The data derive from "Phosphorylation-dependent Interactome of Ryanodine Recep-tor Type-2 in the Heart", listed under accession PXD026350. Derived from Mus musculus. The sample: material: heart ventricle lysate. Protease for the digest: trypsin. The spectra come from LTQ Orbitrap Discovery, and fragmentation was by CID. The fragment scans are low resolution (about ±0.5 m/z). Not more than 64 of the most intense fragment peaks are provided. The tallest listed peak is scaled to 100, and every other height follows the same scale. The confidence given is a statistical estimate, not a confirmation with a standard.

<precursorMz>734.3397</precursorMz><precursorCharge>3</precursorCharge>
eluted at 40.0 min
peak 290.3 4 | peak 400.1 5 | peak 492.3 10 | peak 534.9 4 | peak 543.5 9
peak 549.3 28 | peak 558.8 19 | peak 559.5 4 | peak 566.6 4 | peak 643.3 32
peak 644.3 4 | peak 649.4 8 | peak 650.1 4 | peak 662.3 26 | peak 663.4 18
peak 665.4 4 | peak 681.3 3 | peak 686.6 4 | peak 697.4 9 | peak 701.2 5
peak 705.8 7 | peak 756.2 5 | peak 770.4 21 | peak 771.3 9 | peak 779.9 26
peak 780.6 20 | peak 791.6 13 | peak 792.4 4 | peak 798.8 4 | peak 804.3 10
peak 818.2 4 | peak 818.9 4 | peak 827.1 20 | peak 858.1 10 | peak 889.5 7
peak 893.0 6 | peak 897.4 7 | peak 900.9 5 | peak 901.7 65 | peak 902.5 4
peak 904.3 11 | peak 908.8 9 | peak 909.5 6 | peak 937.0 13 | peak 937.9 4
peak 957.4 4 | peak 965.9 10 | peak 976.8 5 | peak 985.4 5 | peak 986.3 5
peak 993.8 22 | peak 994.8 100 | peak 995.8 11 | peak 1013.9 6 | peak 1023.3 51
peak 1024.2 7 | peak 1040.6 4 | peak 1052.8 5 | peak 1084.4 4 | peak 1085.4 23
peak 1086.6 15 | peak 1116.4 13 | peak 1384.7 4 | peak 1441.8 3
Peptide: (cam)-VGWSRPGC(cam)QPDLELGSDDR, probability 0.85 or other, probability 0.15
Modified residues: carbamidomethylation on the N-terminus and carbamidomethylation on C8
Calculated mass: 2199.9967 Da
Matched intensity: 64%
Cleavages seen: 13 of 18
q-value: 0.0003
Protein match: Ryanodine receptor 2 (Ryr2, E9Q401)
Location: 1115-1133
Taxon: Mus musculus
Neutral mass: 2199.997 Da
Residues whose order the peaks leave open: P6-C8, P10-D11, S16-D17, D18-R19
Assigned peaks: y2 = 290.3 | b3 = 400.1 | y4 = 492.3 | b9++ = 543.5 | y5 = 549.3 | y10++ = 558.8 | b5 = 643.3 | b11++ = 649.4 | y6 = 662.3 | b12++ = 705.8 | b13++ = 770.4 | y14++ = 779.9 | b14++ = 827.1 | y15++ = 858.1 | y16++ = 901.7 | y8 = 904.3 | b8 = 957.4 | y17-H2O++ = 985.4 | y17++ = 994.8 | y18++ = 1023.3 | b9 = 1085.4 | b9 isotope = 1086.6 | y10 = 1116.4